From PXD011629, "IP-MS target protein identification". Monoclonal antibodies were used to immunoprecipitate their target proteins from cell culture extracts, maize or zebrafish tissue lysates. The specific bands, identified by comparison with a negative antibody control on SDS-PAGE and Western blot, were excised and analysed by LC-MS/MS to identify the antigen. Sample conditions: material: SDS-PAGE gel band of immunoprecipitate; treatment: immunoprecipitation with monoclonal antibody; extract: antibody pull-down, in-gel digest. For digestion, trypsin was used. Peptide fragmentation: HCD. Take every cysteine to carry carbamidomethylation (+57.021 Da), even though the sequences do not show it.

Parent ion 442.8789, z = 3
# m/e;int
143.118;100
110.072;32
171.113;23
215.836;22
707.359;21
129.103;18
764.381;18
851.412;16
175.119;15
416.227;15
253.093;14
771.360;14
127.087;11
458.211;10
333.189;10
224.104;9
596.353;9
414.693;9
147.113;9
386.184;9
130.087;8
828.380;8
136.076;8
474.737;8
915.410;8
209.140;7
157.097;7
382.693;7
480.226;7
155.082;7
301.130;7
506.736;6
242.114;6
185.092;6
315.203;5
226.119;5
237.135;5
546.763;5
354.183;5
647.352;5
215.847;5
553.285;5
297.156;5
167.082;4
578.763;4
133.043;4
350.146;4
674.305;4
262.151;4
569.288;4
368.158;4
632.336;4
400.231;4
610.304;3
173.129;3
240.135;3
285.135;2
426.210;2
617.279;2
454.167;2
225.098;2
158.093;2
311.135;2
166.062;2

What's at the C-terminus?
R = arginine.

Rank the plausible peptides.
1. GLSGPSGPGHM(ox)ASR, probability 0.99

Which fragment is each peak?
175.12: y1, 262.15: y2, 333.19: y3, 480.23: y4, 617.28: y5, 674.31: y6, 771.36: y7, 386.18: y7 2+, 828.38: y8, 414.69: y8 2+, 915.41: y9, 458.21: y9 2+, 506.74: y10 2+, 578.76: y12 2+, 171.11: b2, 158.09: y1-NH3, 416.23: y4-CH4SO, 553.29: y5-CH4SO, 610.30: y6-CH4SO, 707.36: y7-CH4SO, 354.18: y7-CH4SO 2+, 764.38: y8-CH4SO, 382.69: y8-CH4SO 2+, 851.41: y9-CH4SO, 426.21: y9-CH4SO 2+, 474.74: y10-CH4SO 2+, 546.76: y12-CH4SO 2+, 240.14: b3-H2O, 297.16: b4-H2O, 143.12: a2, 127.09: GP-CO internal, 155.08: GP internal, 157.10: PS-CO internal, 167.08: PS-H2O internal, 185.09: PS internal, 224.10: SGP-H2O internal, 242.11: SGP internal, 110.07: imm H

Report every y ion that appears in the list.
y1, y2, y3, y4, y5, y6, y7, y8, y9, y10 and y12.

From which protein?
Scaffold attachment factor B2 (SAFB2, Q14151, Homo sapiens), residues 884 to 897.